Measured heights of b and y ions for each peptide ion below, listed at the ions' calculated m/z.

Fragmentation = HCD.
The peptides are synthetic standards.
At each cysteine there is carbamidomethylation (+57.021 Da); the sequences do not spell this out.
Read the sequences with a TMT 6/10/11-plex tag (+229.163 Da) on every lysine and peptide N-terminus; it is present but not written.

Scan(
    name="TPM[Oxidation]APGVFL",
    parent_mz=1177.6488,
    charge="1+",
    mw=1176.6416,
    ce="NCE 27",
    mz=[279.170, 331.218, 532.313, 575.306, 603.350, 646.343, 743.396, 800.417, 847.438, 899.486, 1046.554],
    intensity=[2.0, 47.0, 57.0, 22.0, 18.0, 100.0, 2.0, 8.0, 90.0, 45.0, 27.0],
    ion=["y2", "b1", "y5", "b3", "y6", "b4", "b5", "b6", "y8", "b7", "b8"]
)

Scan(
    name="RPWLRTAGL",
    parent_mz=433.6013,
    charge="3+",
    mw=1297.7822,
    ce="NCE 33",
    mz=[132.102, 189.123, 193.639, 260.160, 335.205, 386.271, 391.747, 457.266, 469.798, 517.309, 520.322, 555.840, 584.351, 630.393, 816.473, 913.525],
    intensity=[100.0, 74.4, 59.0, 5.1, 5.1, 17.9, 7.7, 20.5, 12.8, 61.5, 48.7, 5.1, 12.8, 66.7, 12.8, 25.6],
    ion=["y1", "y2", "b1++", "y3", "b3++", "b1", "b4++", "y8++", "b5++", "y5", "b6++", "b7++", "b8++", "y6", "y7", "y8"]
)

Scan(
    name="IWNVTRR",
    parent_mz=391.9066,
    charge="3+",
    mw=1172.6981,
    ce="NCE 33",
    mz=[166.114, 175.119, 216.638, 266.172, 323.193, 331.220, 343.254, 416.233, 432.268, 500.301, 529.334, 531.336, 643.377, 645.379, 742.445, 831.458, 843.493],
    intensity=[5.0, 100.0, 8.0, 16.0, 8.0, 6.0, 90.0, 59.0, 23.0, 17.0, 32.0, 6.0, 39.0, 5.0, 4.0, 3.0, 3.0],
    ion=["y2++", "y1", "y3++", "y4++", "y5++", "y2", "b1", "y6++", "y3", "b6++", "b2", "y4", "b3", "y5", "b4", "y6", "b5"]
)

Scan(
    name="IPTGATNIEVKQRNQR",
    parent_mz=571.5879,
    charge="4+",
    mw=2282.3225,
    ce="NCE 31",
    mz=[175.119, 343.254, 386.574, 417.220, 429.588, 467.283, 505.297, 529.823, 538.979, 541.355, 562.658, 579.357, 581.666, 598.376, 615.348, 643.878, 647.699, 661.058, 669.413, 700.420, 703.744, 757.442, 770.461, 807.966, 871.995, 884.504, 922.519, 971.045],
    intensity=[9.5, 46.0, 20.6, 3.2, 1.6, 4.8, 6.3, 1.6, 17.5, 3.2, 4.8, 9.5, 6.3, 20.6, 3.2, 17.5, 100.0, 1.6, 15.9, 9.5, 9.5, 12.7, 3.2, 7.9, 4.8, 6.3, 4.8, 4.8],
    ion=["y1", "b1", "y7+++", "y3", "y8+++", "y9+++", "y10+++", "y6++", "y11+++", "b3", "y12+++", "y7++", "y13+++", "b4", "y14+++", "y8++", "y15+++", "b14+++", "b5", "y9++", "b15+++", "y10++", "b6", "y11++", "y13++", "b7", "y14++", "y15++"]
)

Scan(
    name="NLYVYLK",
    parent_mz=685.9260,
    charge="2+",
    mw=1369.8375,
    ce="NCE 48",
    mz=[344.213, 376.276, 457.297, 489.360, 620.361, 652.423, 719.429, 751.492, 882.492, 914.555],
    intensity=[100.0, 32.0, 53.0, 15.0, 40.0, 11.0, 13.0, 4.0, 3.0, 1.0],
    ion=["b1", "y1", "b2", "y2", "b3", "y3", "b4", "y4", "b5", "y5"]
)

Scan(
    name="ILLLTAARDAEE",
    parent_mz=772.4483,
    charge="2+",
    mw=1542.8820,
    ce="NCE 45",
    mz=[148.060, 277.103, 343.254, 456.338, 569.422, 598.882, 619.268, 682.506, 690.305, 761.342, 783.554, 854.591, 862.390, 925.628, 975.474, 1088.558, 1201.642],
    intensity=[5.0, 2.0, 100.0, 73.0, 77.0, 7.0, 6.0, 37.0, 4.0, 8.0, 19.0, 5.0, 9.0, 3.0, 11.0, 10.0, 11.0],
    ion=["y1", "y2", "b1", "b2", "b3", "b9++", "y5", "b4", "y6", "y7", "b5", "b6", "y8", "b7", "y9", "y10", "y11"]
)

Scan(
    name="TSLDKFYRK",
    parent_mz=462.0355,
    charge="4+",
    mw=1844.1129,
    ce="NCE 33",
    mz=[331.218, 348.224, 376.276, 400.594, 418.250, 421.758, 438.936, 490.622, 502.313, 505.641, 531.334, 575.847, 646.361, 657.379],
    intensity=[1.0, 1.0, 9.0, 100.0, 5.0, 7.0, 2.0, 4.0, 22.0, 4.0, 4.0, 15.0, 34.0, 3.0],
    ion=["b1", "y3++", "y1", "y5+++", "b2", "y4++", "y6+++", "b8+++", "b5++", "y8+++", "b3", "b6++", "b4", "b7++"]
)

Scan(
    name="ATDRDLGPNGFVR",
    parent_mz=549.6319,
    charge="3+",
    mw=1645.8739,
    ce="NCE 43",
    mz=[175.119, 274.187, 301.207, 337.195, 345.190, 373.701, 394.709, 402.255, 421.256, 451.251, 478.277, 479.761, 517.282, 528.288, 565.807, 585.309, 592.320, 613.820, 623.320, 687.354, 689.373, 736.888, 746.394, 788.410, 859.478, 958.516, 974.505, 1226.633],
    intensity=[100.0, 9.0, 25.0, 12.0, 6.0, 3.0, 38.0, 31.0, 5.0, 4.0, 22.0, 40.0, 38.0, 3.0, 19.0, 21.0, 25.0, 40.0, 2.0, 9.0, 26.0, 6.0, 52.0, 2.0, 19.0, 1.0, 7.0, 2.0],
    ion=["y1", "y2", "b1", "b4++", "y6++", "y7++", "b5++", "b2", "y3", "b6++", "y4", "b7++", "b3", "b8++", "y10++", "b9++", "y5", "b10++", "y11++", "b11++", "y6", "b12++", "y7", "b5", "y8", "b7", "y9", "b10"]
)

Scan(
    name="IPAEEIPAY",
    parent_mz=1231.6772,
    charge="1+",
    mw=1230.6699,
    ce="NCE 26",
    mz=[343.254, 350.171, 463.255, 511.344, 640.387, 769.429, 882.513, 889.430, 979.566, 1050.603],
    intensity=[20.0, 4.0, 1.0, 2.0, 7.0, 43.0, 100.0, 13.0, 3.0, 8.0],
    ion=["b1", "y3", "y4", "b3", "b4", "b5", "b6", "y8", "b7", "b8"]
)

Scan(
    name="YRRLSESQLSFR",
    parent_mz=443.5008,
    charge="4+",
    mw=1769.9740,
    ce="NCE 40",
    mz=[175.119, 205.113, 235.817, 275.171, 302.522, 322.187, 345.536, 353.222, 374.547, 409.219, 409.764, 417.233, 453.280, 517.801, 522.303, 549.335, 561.317, 625.346, 650.362, 737.394],
    intensity=[75.0, 1.0, 7.0, 1.0, 2.0, 26.0, 16.0, 5.0, 12.0, 100.0, 3.0, 15.0, 5.0, 15.0, 35.0, 5.0, 32.0, 15.0, 4.0, 6.0],
    ion=["y1", "y3++", "b3+++", "b2++", "b5+++", "y2", "b6+++", "b3++", "b7+++", "y3", "b4++", "b8+++", "b5++", "b6++", "y4", "b2", "b7++", "b8++", "y5", "y6"]
)

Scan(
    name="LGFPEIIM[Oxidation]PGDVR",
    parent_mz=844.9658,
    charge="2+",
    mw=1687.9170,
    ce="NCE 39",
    mz=[175.119, 274.187, 343.254, 400.276, 543.289, 547.344, 773.440, 886.524, 999.608],
    intensity=[13.0, 100.0, 14.0, 20.0, 5.0, 20.0, 9.0, 7.0, 5.0],
    ion=["y1", "y2", "b1", "b2", "y5", "b3", "b5", "b6", "b7"]
)

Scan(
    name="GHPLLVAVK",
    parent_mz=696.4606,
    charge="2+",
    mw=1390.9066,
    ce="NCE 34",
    mz=[287.192, 317.697, 374.239, 376.276, 423.774, 424.251, 459.292, 475.344, 484.839, 521.303, 546.381, 553.368, 634.387, 645.450, 747.471, 758.534, 846.540, 871.618, 917.577, 968.671, 1016.645, 1105.729],
    intensity=[23.0, 1.0, 3.0, 36.0, 3.0, 100.0, 3.0, 19.0, 2.0, 5.0, 38.0, 5.0, 15.0, 25.0, 20.0, 17.0, 18.0, 7.0, 11.0, 71.0, 7.0, 3.0],
    ion=["b1", "b4++", "b5++", "y1", "b6++", "b2", "b7++", "y2", "y7++", "b3", "y3", "y8++", "b4", "y4", "b5", "y5", "b6", "y6", "b7", "y7", "b8", "y8"]
)